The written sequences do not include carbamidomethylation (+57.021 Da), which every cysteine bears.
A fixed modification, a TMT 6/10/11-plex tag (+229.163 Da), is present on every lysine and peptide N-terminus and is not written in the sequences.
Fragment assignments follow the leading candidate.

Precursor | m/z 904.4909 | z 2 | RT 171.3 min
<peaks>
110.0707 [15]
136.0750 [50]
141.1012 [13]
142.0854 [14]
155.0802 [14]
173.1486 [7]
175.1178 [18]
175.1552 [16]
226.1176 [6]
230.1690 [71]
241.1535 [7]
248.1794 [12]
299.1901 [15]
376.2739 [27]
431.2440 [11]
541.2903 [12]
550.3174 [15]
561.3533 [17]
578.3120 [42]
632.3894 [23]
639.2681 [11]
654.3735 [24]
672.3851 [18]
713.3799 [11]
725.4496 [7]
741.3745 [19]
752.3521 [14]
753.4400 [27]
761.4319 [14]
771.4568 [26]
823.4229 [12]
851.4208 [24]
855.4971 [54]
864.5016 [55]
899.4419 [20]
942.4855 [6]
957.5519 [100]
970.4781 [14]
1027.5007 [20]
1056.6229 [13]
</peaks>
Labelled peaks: 376.2739 -> y1 +K, 561.3533 -> y4 +GGA, 632.3894 -> y5 +A, 761.4319 -> y6 +E, 957.5519 -> y8 +PV, 1056.6229 -> y9 +V, 639.2681 -> b5, 752.3521 -> b6 +L, 851.4208 -> b7 +V, 541.2903 -> b5-H3PO4, 654.3735 -> b6-H3PO4, 753.4400 -> b7-H3PO4, 823.4229 -> a7, 855.4971 -> prec-H3PO4²⁺, 230.1690 -> intact tag
ID: S(ph)GGGALVPVEAGGAK, confident, 99%
Formula: C70[13C]8H133N18[15N]2O26P; Theoretical neutral mass: 1806.9647 Da; Matched intensity: 49%; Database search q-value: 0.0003; Protein: Uncharacterized protein (CHLRE_01g034500v5, A0A2K3E742); Taxon: Chlamydomonas reinhardtii; Order not fixed by the main ion series: S1-A5, P8-V9, G12-A14

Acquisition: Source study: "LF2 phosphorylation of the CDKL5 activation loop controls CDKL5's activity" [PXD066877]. This one is from Chlamydomonas reinhardtii. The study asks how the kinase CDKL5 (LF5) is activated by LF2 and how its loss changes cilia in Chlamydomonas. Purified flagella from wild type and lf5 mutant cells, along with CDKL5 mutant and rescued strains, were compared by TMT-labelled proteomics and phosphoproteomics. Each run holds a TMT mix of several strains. Sample details: method: TMT 6-plex, Q Exactive Plus. Cleavage enzyme: trypsin. Frag. method: HCD.